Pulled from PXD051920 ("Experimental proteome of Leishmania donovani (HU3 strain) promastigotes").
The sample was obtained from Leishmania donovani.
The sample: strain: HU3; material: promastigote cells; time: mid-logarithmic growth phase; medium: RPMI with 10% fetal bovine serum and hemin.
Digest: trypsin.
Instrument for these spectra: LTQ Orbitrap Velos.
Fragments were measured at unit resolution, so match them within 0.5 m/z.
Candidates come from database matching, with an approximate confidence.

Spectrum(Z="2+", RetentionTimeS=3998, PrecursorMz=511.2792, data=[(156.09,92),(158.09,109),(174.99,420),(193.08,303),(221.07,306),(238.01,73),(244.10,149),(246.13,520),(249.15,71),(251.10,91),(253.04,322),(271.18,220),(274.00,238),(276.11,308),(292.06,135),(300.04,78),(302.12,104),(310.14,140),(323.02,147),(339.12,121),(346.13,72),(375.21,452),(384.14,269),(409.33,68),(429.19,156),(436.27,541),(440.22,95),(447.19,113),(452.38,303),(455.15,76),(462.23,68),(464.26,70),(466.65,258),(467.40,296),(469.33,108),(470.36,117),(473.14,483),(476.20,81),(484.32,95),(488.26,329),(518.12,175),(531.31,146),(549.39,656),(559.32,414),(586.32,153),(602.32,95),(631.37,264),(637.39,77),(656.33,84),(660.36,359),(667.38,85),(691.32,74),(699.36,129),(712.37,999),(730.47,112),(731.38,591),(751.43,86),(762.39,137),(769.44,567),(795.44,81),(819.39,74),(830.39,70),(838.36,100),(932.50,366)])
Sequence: KGHILYGYA
Conf.: confident
Elemental formula: C49H72N12O12; Calculated monoisotopic mass: 1020.5393 Da; Mass error: +4.5 ppm; Intensity explained: 37%; Cleavages seen: 7 of 8; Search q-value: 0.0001; Order not shown by the fragments: G2-H3
Fragment matches: [(158.09, "a2"), (253.04, "y2"), (292.06, "y3-H2O"), (310.14, "y3"), (436.27, "b4"), (447.19, "y8^2"), (455.15, "y4-H2O"), (473.14, "y4"), (531.31, "b5-H2O"), (549.39, "b5"), (586.32, "y5"), (699.36, "y6"), (712.37, "b6"), (751.43, "b7-H2O"), (769.44, "b7"), (819.39, "y7-NH3"), (932.50, "b8")]